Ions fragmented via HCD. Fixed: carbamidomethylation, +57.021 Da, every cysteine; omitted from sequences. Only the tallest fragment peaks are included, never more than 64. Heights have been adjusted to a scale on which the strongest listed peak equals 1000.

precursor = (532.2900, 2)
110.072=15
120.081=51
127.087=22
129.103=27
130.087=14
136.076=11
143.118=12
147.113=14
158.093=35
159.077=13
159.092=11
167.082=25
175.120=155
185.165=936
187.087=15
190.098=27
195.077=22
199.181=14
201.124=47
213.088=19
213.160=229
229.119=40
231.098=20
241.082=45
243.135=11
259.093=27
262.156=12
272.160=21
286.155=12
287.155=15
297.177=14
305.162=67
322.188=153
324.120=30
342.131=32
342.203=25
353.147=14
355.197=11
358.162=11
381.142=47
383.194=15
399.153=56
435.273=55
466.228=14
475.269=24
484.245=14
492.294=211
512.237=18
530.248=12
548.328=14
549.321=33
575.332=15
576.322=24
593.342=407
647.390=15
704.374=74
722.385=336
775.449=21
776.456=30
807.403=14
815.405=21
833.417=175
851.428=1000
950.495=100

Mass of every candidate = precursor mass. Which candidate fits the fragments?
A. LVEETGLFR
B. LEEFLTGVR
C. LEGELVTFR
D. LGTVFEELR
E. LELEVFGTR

Choose A, LVEETGLFR. The counts of b and y ions that match are 11 for A, 3 for B, 4 for C, 3 for D and 3 for E.

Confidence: fairly high, 90%
Identified fragments: 120.081 is Imm-F, 158.093 is y1-NH3, 159.077 is int(TG), 175.120 is y1, 185.165 is a2, 201.124 is int(VE-CO), 213.088 is int(ET-H2O), 213.160 is b2, 229.119 is int(VE), 231.098 is int(ET), 241.082 is int(EE-H2O), 259.093 is int(EE), 272.160 is int(TGL), 297.177 is y5^2, 305.162 is y2-NH3, 322.188 is y2, 342.203 is b3, 358.162 is int(VEE), 435.273 is y3, 475.269 is y4-NH3, 492.294 is y4, 575.332 is y5-H2O, 593.342 is y5, 704.374 is y6-H2O, 722.385 is y6, 833.417 is y7-H2O, 851.428 is y7, 950.495 is y8